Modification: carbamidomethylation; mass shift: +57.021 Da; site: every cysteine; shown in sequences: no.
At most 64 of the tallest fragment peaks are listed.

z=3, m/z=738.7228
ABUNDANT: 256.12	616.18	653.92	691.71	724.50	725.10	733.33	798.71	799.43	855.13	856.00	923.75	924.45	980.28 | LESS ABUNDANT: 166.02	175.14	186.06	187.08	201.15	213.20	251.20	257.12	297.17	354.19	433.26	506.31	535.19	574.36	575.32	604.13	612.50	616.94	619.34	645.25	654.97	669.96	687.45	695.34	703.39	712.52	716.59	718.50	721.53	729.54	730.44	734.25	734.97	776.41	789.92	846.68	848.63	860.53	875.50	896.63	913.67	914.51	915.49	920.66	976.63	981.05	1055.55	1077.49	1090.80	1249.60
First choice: (+43.01)-VILHLKEDQTEYLEERR 75%; none of these 25%
Precursor neutral mass: 2213.147 Da
Fragment ions:
* 175.14 = y1
* 433.26 = y6²⁺
* 612.50 = y9²⁺
* 669.96 = y10²⁺
* 798.71 = y12²⁺
* 855.13 = y13²⁺
* 923.75 = y14²⁺
* 616.18 = y14³⁺
* 980.28 = y15²⁺
* 653.92 = y15³⁺
* 691.71 = y16³⁺
* 256.12 = b2
* 506.31 = b4
* 619.34 = b5
* 729.54 = b6-H2O
* 730.44 = b6-NH3

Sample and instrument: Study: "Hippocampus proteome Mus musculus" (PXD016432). Sampled organism(s): Mus musculus. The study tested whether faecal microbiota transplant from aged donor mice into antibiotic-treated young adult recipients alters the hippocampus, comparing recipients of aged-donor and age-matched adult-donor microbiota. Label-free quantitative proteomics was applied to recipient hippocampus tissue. Digestion of the proteins employed trypsin. Instrument and fragmentation method: Orbitrap Fusion ETD, HCD. Expect fragment mass errors of up to 0.5 m/z.